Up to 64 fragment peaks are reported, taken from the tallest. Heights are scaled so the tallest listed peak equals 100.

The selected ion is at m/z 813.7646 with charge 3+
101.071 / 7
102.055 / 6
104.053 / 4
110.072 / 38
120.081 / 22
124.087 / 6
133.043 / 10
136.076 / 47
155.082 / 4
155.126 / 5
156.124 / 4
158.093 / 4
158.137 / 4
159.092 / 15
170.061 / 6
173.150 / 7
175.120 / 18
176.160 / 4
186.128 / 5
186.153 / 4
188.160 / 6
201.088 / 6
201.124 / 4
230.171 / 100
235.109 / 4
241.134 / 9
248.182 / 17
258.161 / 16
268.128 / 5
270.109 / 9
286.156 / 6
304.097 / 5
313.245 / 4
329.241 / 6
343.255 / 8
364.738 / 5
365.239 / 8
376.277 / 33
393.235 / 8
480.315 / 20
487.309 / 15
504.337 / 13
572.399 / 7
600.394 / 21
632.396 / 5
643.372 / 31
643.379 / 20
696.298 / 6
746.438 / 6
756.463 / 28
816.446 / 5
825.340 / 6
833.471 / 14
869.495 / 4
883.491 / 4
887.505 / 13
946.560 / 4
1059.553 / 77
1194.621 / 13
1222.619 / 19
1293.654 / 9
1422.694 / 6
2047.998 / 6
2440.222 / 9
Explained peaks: tag ion (230.171) | b7 (1059.553) | imm Y (136.076) | imm H (110.072) | y1 (376.277) | b4 (756.463) | b2 (480.315) | b3 (643.379) | b8 (1222.619) | y2-NH3 (487.309) | y5 (833.471) | y2 (504.337) | b5 (887.505) | a8 (1194.621) | b9 (1293.654) | b1 (343.255) | imm Q (101.071) | y4 (746.438) | int. AE (201.088) | b10 (1422.694) | imm E (102.055) | y3 (632.396) | y5-NH3 (816.446) | int. MGD (304.097) | int. YA (235.109) | imm M (104.053) | b5-H2O (869.495) | y6 (946.560) | int. LS (201.124)
Match: (tmt)-LHYIMGDYAEALSNQQK(tmt)
Conf.: near certain, 99%
Chemical formula: C103[13C]8H173N25[15N]2O32S
Calculated mass: 2438.2670 Da
Bonds covered: 15 of 16
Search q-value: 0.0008
Source protein: Clustered mitochondria protein homolog (CLUH, O75153)
Residues: 1029-1045
Taxon: Homo sapiens
Observed mass: 2438.272 Da
Residues whose order the peaks leave open: G6-D7

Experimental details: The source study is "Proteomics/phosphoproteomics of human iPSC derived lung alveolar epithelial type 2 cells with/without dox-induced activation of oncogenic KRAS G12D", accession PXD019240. The sample derives from Homo sapiens. Sample details: strain: iPSC line with NKX2-1 GFP and SFTPC tdTomato reporters; material: iPSC-derived alveolar epithelial type 2 cells; genotype: doxycycline-inducible KRAS G12D in AAVS1; extract: whole proteome; tmt mix: doxycycline vs vehicle. Proteolysis was carried out with trypsin. The mass spectrometer used for acquisition was Q Exactive HF-X. Fragment peaks have been charge-reduced to 1+ wherever their charge could be determined.